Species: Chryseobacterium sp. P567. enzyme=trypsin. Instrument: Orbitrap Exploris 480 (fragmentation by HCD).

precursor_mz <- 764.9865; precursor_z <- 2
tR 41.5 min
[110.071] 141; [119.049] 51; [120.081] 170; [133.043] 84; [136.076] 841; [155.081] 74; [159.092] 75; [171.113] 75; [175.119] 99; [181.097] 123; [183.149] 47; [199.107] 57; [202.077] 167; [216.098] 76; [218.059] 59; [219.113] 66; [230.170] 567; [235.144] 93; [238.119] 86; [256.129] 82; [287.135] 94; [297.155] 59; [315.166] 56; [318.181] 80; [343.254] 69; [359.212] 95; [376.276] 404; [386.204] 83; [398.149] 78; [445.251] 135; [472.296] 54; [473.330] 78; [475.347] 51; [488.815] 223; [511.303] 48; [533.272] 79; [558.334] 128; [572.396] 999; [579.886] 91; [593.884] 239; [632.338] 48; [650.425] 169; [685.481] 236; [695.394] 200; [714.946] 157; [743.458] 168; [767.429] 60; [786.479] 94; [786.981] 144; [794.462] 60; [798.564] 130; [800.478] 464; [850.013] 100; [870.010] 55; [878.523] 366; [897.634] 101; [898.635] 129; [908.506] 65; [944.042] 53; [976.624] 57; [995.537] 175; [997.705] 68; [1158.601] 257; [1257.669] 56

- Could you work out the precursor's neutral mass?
  1527.958 Da, the result of (m/z minus 1.00728) times 2.

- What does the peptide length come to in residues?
  Residues: 12.

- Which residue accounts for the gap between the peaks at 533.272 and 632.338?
  Peak-to-peak difference 99.066; matches valine (V), residue mass 99.068.

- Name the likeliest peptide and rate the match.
  * VSQAFVVLLPVK(tmt): secure, 99%

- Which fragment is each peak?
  {"y1": 376.276, "y2": 475.347, "y3": 572.396, "y4": 685.481, "y5": 798.564, "y6": 897.634, "b3": 315.166, "b4": 386.204, "b5": 533.272, "b6": 632.338, "b3-H2O": 297.155, "SQA internal": 287.135, "AFV internal": 318.181, "imm(F)": 120.081, "cleaved tag": 230.170}